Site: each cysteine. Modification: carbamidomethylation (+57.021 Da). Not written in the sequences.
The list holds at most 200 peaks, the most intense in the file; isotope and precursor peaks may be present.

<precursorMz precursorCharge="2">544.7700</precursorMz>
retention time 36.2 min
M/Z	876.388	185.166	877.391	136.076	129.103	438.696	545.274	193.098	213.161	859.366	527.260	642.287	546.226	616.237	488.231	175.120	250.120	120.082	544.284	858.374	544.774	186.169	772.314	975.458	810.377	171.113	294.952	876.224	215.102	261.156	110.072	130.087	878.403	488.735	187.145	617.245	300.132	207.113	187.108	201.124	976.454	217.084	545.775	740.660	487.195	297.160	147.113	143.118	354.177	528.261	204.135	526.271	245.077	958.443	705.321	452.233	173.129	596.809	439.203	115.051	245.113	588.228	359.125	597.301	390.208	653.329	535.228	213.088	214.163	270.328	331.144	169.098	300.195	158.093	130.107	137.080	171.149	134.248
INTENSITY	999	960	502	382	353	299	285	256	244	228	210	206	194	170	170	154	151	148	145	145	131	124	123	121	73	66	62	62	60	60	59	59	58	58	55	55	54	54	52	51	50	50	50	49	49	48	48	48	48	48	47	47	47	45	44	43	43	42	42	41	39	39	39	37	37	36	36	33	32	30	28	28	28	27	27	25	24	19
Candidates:
  LVSFDHENK [fairly confident]
Error: -4.0 ppm; Backbone bonds with an ion: 7 of 8; From protein: Glutamate--cysteine ligase catalytic subunit (GCLC, P48506); Protein positions: 55-63; Species: Homo sapiens; Observed mass: 1087.525 Da; Order not shown by the fragments: H6-E7
Fragment ions:
- imm H, 110.07
- imm F, 120.08
- y1-H2O, 129.10
- y1-NH3, 130.09
- y1-H2O M+1, 130.11
- y1, 147.11
- internal VS-H2O, 169.10
- a2, 185.17
- a2 M+1, 186.17
- internal VS, 187.11
- b2, 213.16
- b2 M+1, 214.16
- y2, 261.16
- b3, 300.20
- y7^2+, 438.70
- internal SFDH, 487.20
- y8^2+, 488.23
- y8^2+ M+1, 488.74
- y4, 527.26
- y4 M+1, 528.26
- parent^2+, 544.77
- y5, 642.29
- b7-H2O, 810.38
- y7-H2O, 858.37
- y7-NH3, 859.37
- y7, 876.39
- y7 M+1, 877.39
- y8, 975.46
- y8 M+1, 976.45

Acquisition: The biological source of the sample is Homo sapiens. The spectra were recorded with HCD fragmentation.